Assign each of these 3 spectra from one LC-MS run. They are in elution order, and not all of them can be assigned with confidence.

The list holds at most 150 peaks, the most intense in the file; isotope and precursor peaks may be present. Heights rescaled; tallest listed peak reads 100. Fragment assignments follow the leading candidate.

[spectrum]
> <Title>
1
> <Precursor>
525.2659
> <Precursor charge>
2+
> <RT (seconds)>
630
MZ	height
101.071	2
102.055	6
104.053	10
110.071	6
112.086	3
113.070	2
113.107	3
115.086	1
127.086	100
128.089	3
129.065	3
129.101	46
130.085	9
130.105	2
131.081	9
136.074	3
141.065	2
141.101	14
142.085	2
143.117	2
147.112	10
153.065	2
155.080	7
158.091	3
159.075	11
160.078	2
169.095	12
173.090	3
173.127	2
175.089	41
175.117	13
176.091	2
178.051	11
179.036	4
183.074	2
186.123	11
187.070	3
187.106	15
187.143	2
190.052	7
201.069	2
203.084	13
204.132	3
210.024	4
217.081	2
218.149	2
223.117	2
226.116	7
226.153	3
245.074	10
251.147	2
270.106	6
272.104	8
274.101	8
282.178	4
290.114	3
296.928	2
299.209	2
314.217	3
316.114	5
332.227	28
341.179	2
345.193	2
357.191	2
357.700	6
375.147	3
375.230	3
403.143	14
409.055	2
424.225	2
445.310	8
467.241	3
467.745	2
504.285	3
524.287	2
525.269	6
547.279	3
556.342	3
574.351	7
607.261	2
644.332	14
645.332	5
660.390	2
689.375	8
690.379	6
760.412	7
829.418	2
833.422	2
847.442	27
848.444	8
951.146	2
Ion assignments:
147.112 y1
332.227 y2
445.310 y3
574.351 y4
689.375 y5
345.193 y5(2+)
760.412 y6
847.442 y7
424.225 y7(2+)
203.084 b2
290.114 b3
129.101 y1-H2O
130.085 y1-NH3
314.217 y2-H2O
556.342 y4-H2O
272.104 b3-H2O
175.089 a2
274.101 int SAD
316.114 int ADE
403.143 int SADE
102.055 immonium E
104.053 immonium M
130.105 y1-H2O M+1
176.091 a2 M+1
690.379 y5 M+1
848.444 y7 M+1
Possible peptides:
* AMSADEIK[+57.0215]K | 0.75
* anything else | 0.25

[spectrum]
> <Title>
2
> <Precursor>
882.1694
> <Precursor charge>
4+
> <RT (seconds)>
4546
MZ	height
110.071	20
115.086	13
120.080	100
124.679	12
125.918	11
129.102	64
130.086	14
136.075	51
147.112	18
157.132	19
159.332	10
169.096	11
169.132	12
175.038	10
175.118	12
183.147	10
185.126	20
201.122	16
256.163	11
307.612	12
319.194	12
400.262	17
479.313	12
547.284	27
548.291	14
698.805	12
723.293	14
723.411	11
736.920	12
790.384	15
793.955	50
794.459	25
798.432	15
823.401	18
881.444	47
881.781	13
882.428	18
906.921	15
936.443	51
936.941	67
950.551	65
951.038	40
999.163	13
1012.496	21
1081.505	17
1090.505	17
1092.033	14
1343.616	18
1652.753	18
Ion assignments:
147.112 y1
319.194 y3
547.284 y5
790.384 y7
823.401 y15(2+)
936.443 y17(2+)
256.163 b3
1012.496 b10
1652.753 b15
129.102 y1-H2O
130.086 y1-NH3
201.122 y2-NH3
115.086 a2
120.080 immonium F
136.075 immonium Y
548.291 y5 M+1
936.941 y17(2+) M+1
Possible peptides:
* AAIDAVERGEC[+57.0215]VAFYPEGTLTRDPDGWPMTAK with an M+2 precursor | 0.90
Modifications: carbamidomethylation on C11; Chemical formula: C154H235N41O50S2; Cleavages seen: 8 of 31; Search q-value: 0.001; Species: Streptomyces coelicolor; Order not shown by the fragments: A1-I3, D4-E10, C11-Y15, P16-E17, G18-D25, G26-W27, P28-M29, T30-A31

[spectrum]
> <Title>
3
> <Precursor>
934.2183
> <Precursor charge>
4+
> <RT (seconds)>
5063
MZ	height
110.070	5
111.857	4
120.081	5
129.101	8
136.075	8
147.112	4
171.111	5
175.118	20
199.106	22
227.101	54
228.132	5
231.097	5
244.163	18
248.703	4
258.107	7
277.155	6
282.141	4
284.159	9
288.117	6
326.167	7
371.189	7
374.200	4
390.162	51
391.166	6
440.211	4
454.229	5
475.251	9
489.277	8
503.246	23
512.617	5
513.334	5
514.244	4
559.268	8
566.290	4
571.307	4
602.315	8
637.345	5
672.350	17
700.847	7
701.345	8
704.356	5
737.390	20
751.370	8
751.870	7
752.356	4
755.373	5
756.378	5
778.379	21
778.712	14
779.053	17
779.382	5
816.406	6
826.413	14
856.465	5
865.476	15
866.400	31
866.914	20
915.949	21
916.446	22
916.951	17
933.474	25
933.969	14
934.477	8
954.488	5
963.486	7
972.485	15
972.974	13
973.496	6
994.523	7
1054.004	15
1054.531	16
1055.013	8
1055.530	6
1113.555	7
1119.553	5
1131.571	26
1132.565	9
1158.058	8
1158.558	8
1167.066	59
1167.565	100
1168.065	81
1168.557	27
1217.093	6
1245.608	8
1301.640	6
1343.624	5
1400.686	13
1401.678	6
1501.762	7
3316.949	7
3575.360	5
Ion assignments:
175.118 y1
489.277 y5
737.390 y7
865.476 y8
994.523 y9
1131.571 y10
566.290 y10(2+)
1400.686 y13
700.847 y13(2+)
751.370 y14(2+)
866.400 y16(2+)
915.949 y17(2+)
972.485 y18(2+)
1054.004 y19(2+)
1167.066 y21(2+)
778.379 y21(3+)
559.268 b5
672.350 b6
1301.640 b13
963.486 y18-H2O(2+)
1158.058 y21-H2O(2+)
284.159 b3-H2O
755.373 b7-H2O
826.413 b8-H2O
1113.555 b11-H2O
933.969 prec(4+)
228.132 int GLG
288.117 int TEG
326.167 int VPE
371.189 int LQE
390.162 int PEY
503.246 int PEYL
602.315 int PEYLV
110.070 immonium H
120.081 immonium F
136.075 immonium Y
391.166 int PEY M+1
701.345 y13(2+) M+1
751.870 y14(2+) M+1
756.378 b7-H2O M+1
778.712 y21(3+) M+1
779.053 y21(3+) M+2
779.382 y21(3+) M+3
916.446 y17(2+) M+1
916.951 y17(2+) M+2
1132.565 y10 M+1
1158.558 y21-H2O(2+) M+1
1167.565 y21(2+) M+1
1168.065 y21(2+) M+2
1168.557 y21(2+) M+3
1401.678 y13 M+1
Possible peptides:
* TSLQELTATEGLGVPEYLVTETGPDHEKTFTAAAR with an M+1 precursor | 0.90
Modifications: none; Chemical formula: C163H258N42O58; Cleavages seen: 16 of 34; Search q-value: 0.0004; Species: Streptomyces coelicolor; Order not shown by the fragments: T1-E5, T7-G13, P15-E16, T20-E21, G23-D25, T29-F30, T31-A34

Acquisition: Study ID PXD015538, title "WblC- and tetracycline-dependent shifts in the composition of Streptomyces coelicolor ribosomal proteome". Taxonomy: Streptomyces coelicolor A3(2). Sample conditions: strain: A3(2); material: 70S ribosome fraction; genotype: wblC deletion mutant; treatment: tetracycline; dose: 0.25 µg/ml; time: 2 h. The digest was prepared with trypsin. Instrument used: Q Exactive. Fragmentation used: HCD.